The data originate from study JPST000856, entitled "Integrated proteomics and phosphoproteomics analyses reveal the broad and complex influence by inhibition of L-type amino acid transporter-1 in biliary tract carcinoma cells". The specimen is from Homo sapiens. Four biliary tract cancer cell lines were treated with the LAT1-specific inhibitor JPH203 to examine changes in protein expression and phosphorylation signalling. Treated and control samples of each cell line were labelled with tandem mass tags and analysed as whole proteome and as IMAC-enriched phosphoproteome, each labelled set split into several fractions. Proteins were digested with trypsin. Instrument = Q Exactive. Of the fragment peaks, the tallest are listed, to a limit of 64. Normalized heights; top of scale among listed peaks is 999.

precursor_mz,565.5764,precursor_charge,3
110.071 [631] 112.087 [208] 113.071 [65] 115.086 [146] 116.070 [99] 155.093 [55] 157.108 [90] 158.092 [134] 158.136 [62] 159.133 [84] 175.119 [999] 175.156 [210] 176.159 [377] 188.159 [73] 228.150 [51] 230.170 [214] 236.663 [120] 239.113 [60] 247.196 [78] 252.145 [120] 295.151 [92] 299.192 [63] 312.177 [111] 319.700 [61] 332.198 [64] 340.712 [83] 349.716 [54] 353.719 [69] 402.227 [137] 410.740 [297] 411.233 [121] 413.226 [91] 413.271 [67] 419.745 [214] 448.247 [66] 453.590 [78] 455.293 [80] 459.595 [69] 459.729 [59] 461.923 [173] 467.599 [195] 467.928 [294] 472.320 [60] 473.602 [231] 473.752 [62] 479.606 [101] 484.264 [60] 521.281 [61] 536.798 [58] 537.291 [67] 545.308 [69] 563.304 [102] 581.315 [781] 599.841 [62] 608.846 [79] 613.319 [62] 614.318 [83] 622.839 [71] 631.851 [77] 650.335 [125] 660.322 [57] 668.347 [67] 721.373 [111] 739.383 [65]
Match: no peptide assigned
Neutral mass: 1693.707 Da